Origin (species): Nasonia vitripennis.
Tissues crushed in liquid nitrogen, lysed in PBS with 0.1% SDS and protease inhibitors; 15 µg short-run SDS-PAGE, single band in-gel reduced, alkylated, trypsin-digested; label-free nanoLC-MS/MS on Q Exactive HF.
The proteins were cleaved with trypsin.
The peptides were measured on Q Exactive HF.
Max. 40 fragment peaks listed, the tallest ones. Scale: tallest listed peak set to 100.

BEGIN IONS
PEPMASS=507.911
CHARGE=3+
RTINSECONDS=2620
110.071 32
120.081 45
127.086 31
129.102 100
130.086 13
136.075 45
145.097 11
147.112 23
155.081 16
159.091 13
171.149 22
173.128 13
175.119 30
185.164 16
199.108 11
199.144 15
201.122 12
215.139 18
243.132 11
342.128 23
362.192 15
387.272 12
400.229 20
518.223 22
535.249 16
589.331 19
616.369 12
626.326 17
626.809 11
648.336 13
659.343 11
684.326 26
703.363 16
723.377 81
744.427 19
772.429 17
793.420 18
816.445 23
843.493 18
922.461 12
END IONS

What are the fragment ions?
y1	175.119
y3	387.272
y5	589.331
y7	793.420
y8	922.461
y11++	626.809
y12++	684.326
b2	155.081
a2	127.086
F immonium	120.081

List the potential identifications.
{"GPDSDKEGFSDLVR": 0.99}

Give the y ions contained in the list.
y1, y3, y5, y7, y8, y11 and y12.

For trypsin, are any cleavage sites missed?
No cut occurred after K6, so the count is 1.

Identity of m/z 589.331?
The ion observed at m/z 589.331 is y5. It represents the last 5 residues (SDLVR), charge 1+.